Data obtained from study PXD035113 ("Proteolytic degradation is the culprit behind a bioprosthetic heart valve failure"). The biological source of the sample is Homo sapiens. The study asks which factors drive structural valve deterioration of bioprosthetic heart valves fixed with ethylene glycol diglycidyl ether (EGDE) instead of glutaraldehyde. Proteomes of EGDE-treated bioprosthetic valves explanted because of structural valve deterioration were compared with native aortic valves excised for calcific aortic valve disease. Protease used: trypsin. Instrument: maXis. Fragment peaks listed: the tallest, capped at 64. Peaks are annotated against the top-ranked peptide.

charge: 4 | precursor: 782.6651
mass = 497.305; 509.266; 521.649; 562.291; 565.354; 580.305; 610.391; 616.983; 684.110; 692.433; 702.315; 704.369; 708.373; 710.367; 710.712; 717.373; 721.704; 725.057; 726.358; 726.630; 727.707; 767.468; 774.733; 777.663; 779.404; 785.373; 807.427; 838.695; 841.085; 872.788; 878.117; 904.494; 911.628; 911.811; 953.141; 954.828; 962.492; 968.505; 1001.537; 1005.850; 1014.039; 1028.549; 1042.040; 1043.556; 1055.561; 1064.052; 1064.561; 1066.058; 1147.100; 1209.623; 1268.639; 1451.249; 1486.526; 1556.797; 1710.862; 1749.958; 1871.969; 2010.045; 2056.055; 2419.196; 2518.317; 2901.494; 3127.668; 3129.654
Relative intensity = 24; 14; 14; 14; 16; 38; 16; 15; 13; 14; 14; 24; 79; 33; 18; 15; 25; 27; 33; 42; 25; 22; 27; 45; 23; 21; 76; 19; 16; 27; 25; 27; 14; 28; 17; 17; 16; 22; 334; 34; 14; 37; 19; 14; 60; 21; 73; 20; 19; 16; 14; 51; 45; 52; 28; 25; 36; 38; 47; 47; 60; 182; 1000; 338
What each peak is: y4 = 509.266, y5 +A = 580.305, y6 +Q = 708.373, y7 +V = 807.427, y8 +P = 904.494, y9 +P = 1001.537, y15 = 1710.862, y18 +AHH = 2056.055, y21 +C(triox)VL = 2419.196, y26 = 2901.494, y26²⁺ = 1451.249, b5 = 497.305, b6 +L = 610.391, b16 = 1749.958, b19²⁺ +EFT = 1064.052, b7-NH3 = 692.433, b10-NH3 = 1055.561
Candidate peptides: {"LLGNVLVC(triox)VLAHHFGKEFTPPVQAAYQK": "long shot"}
Observed mass: 3126.631 Da